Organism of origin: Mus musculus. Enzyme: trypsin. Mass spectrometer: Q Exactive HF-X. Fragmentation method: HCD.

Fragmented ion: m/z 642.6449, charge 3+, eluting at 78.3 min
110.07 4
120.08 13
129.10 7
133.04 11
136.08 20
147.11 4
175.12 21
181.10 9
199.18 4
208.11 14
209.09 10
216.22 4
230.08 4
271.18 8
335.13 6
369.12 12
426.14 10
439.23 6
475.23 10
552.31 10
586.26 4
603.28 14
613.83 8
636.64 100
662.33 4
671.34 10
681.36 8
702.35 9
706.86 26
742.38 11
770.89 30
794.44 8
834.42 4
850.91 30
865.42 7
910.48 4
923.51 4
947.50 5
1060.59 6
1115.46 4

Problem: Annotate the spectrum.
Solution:
y1+ 175.12
y3+ 439.23
y4+ 552.31
y5+ 681.36
y6+ 794.44
y9++ 613.83
y10++ 671.34
y11++ 706.86
y12++ 742.38
y13++ 770.89
y14++ 850.91
b2-H2O+ 208.11
b2-NH3+ 209.09
b3-NH3+ 369.12
b4-NH3+ 426.14
b10-NH3+ 1115.46
p-H2O+++ 636.64
immonium F 120.08
immonium C(cam) 133.04
immonium Y 136.08

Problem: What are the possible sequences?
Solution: QPC[Carbamidomethyl]GAADRFELELTYR (prob. 0.99)

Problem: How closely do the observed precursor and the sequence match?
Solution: Since the calculated m/z is 642.6440, the error works out to +1.4 ppm.

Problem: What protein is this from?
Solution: Aminopeptidase B (Rnpep, Q8VCT3), residues 128 to 143.

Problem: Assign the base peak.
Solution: m/z 636.64 is identified as p-H2O+++, representing the whole peptide after loss of water.

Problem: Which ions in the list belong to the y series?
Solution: y1, y3, y4, y5, y6, y9, y10, y11, y12, y13 and y14.